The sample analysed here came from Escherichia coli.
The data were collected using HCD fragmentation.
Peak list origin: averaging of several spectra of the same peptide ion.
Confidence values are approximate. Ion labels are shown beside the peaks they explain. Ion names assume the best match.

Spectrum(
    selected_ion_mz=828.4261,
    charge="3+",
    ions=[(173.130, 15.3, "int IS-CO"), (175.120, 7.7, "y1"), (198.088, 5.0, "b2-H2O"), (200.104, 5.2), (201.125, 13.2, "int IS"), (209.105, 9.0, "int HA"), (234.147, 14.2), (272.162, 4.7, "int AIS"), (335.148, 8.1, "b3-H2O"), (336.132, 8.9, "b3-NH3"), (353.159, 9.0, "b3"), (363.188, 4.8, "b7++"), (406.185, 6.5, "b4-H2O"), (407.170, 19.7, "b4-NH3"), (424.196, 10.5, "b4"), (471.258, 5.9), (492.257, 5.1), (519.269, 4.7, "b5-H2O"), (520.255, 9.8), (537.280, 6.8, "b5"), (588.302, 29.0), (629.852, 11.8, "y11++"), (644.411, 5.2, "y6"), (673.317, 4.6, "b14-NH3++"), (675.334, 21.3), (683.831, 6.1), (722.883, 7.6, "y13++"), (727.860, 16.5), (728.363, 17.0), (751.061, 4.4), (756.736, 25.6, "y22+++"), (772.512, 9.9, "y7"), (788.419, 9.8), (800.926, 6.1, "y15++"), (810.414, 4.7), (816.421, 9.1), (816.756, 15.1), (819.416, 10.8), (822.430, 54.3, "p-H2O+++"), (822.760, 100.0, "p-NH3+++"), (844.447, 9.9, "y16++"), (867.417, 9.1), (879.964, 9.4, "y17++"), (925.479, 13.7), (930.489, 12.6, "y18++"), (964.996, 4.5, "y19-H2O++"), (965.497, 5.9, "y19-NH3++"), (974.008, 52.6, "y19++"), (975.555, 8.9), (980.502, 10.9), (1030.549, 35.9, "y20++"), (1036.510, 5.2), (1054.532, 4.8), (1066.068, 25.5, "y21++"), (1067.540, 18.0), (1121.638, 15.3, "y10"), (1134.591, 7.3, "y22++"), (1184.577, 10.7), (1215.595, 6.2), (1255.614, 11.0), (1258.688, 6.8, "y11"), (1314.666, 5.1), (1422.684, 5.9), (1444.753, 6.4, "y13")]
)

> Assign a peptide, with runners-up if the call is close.
- QSHAISTASGVGEHFSDKTALIAR (very strong, 99%)